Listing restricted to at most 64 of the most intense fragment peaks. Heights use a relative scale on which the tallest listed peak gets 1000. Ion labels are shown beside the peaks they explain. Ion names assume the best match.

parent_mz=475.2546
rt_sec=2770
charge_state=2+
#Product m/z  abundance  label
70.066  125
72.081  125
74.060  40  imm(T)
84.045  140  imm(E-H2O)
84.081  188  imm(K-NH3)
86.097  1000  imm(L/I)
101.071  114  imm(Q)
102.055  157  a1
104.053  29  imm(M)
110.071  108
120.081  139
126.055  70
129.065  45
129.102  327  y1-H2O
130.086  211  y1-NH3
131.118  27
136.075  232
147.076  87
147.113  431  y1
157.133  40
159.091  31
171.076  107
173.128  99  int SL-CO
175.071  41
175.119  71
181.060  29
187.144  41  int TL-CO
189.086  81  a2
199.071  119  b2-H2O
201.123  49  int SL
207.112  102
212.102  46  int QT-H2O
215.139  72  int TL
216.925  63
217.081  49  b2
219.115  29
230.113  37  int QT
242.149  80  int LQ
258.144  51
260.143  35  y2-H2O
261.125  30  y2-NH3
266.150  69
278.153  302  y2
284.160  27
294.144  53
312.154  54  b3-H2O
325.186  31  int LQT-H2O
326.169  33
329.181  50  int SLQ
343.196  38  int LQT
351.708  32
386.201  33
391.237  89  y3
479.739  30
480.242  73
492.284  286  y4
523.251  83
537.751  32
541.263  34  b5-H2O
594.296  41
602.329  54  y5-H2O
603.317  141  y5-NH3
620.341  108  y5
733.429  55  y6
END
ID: ESLQTLMK
Reliability: firm
PTMs: none | Share of listed intensity explained: 69% | Cleavages seen: 6 of 7 | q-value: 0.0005 | Protein's organism: Mus musculus | Observed mass: 948.495 Da

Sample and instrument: In terms of species, the sample is from Mus musculus. Sample details: strain: NRAS-mutated mouse melanoma cells; material: cultured melanoma cells; medium: HAM F-12 with 10% fetal bovine serum; extract: anti-ARAF immunoprecipitation, on-bead tryptic digest. Digestion was done with trypsin. MS instrument: Q Exactive HF-X | fragmentation: HCD.